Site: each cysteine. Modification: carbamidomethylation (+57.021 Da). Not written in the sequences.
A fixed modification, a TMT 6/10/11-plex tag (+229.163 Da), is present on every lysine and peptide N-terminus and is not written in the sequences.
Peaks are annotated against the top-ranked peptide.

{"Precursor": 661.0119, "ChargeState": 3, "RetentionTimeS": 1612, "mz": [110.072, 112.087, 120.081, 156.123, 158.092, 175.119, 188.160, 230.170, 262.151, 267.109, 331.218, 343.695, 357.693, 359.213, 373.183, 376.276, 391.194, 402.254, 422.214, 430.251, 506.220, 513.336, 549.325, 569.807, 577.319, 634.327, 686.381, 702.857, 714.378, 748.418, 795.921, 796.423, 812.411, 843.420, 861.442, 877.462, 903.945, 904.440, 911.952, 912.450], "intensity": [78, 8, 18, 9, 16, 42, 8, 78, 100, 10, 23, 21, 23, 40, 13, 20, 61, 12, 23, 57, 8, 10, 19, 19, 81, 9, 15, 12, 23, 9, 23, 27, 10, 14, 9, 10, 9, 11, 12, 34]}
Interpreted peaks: 110.072 [imm. H], 112.087 [imm. R-NH3], 120.081 [imm. F], 158.092 [y1-NH3], 175.119 [y1], 230.170 [tag ion], 262.151 [y2], 267.109 [internal HE], 331.218 [a1], 357.693 [b4++], 359.213 [b1], 373.183 [y3-H2O], 391.194 [y3], 402.254 [a2], 422.214 [b5++], 430.251 [b2], 506.220 [y4], 549.325 [a3], 569.807 [y7++], 577.319 [b3], 634.327 [y8++], 686.381 [a4], 702.857 [y9++], 714.378 [b4], 748.418 [internal FQKD], 795.921 [b9++], 796.423 [b9++ 13C], 843.420 [b5]
Possible identities:
1. EAFHEFQKDESR: 99%
Precursor error: +1.6 ppm
Bond coverage: 9 of 11
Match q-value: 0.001
Protein match: Phosphorylase b kinase regulatory subunit beta (Phkb, Q7TSH2)
Protein's organism: Mus musculus
Precursor neutral mass: 1980.014 Da
Order not fixed by the main ion series: F6-K8

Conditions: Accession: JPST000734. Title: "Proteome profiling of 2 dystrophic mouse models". Taxon: Mus musculus. Experimental condition: strain: C57BL/6 background; material: tibialis anterior muscle; health: mixed: healthy and Duchenne muscular dystrophy models; time: 16 weeks of age; multiplexed genotypes: wild type, mdx, mdx52 (3 mice each); fraction: IEF fraction 67. Proteins were digested with trypsin. Acquisition details: instrument Q Exactive, fragmentation HCD.